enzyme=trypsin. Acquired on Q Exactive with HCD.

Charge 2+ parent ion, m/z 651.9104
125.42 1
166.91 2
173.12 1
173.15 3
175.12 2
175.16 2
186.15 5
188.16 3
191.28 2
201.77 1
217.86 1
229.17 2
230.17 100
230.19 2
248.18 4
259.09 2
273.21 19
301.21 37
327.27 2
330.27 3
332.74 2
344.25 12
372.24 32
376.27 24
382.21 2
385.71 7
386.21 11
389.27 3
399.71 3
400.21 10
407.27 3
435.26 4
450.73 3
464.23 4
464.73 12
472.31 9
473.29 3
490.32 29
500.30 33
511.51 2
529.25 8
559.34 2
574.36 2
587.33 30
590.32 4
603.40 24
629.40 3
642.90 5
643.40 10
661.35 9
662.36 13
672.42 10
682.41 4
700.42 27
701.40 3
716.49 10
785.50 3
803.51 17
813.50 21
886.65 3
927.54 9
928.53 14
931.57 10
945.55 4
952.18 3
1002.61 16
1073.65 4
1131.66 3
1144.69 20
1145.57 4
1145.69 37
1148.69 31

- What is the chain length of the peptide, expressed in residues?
  It contains 8 residues.

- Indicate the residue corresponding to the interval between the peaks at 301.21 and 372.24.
  The spacing of 71.03 matches alanine (A), whose residue mass is 71.04.

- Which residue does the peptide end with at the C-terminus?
  K (lysine).

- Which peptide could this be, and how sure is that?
  (tmt)-AAQSLLNK(tmt)
Certainty: very strong, 99%
Also possible: none found

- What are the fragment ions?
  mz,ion
230.17,whole tag
273.21,a1
301.21,b1
344.25,a2
372.24,b2
376.27,y1
472.31,a3
473.29,y2-NH3
490.32,y2
500.30,b3
559.34,a4
587.33,b4
603.40,y3
642.90,parent-H2O^2
643.40,parent-NH3^2
672.42,a5
682.41,b5-H2O
700.42,b5
716.49,y4
785.50,y5-H2O
803.51,y5
813.50,b6
927.54,b7
931.57,y6
1002.61,y7

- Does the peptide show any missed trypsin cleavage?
  No.

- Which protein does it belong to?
  ATP-dependent RNA helicase DDX19A (DDX19A, Q9NUU7), residues 56 to 63 (not unique: other genes encoding it, 1).